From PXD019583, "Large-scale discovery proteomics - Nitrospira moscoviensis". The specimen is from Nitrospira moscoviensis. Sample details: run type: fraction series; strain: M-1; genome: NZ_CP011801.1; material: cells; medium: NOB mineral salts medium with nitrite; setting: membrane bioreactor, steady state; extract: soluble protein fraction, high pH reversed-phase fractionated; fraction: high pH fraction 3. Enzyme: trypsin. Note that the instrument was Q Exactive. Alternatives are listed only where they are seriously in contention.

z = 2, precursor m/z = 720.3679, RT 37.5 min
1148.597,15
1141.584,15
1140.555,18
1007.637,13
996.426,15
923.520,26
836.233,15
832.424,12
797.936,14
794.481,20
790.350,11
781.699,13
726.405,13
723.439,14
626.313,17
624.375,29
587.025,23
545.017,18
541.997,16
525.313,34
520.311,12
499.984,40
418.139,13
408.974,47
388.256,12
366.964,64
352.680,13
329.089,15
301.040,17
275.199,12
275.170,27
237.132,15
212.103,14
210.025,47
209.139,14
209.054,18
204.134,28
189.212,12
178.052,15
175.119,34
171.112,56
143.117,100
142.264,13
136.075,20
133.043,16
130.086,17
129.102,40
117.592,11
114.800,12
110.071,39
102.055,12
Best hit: AVEGC[Carbamidomethyl]EAVVHLAGK
Estimated confidence: 99%
Competing matches: none
Matched intensity: 43%
Backbone bonds with an ion: 9 of 13
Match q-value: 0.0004
Source protein: Putative NAD-dependent epimerase/dehydratase (NITMOv2_3486, A0A0K2GFZ6)
Position in protein: 61-74
Protein's organism: Nitrospira moscoviensis
Identified fragments:
102.06 → Imm-E
110.07 → Imm-H
129.10 → y(1)-H2O
130.09 → y(1)-NH3
133.04 → Imm-C(cam)
143.12 → a(2)
171.11 → b(2)
204.13 → y(2)
275.17 → y(3)
388.26 → y(4)
418.14 → int GC[Carbamidomethyl]EA
525.31 → y(5)
624.38 → y(6)
626.31 → y(12)-H2O(2+)
723.44 → y(7)
794.48 → y(8)
923.52 → y(9)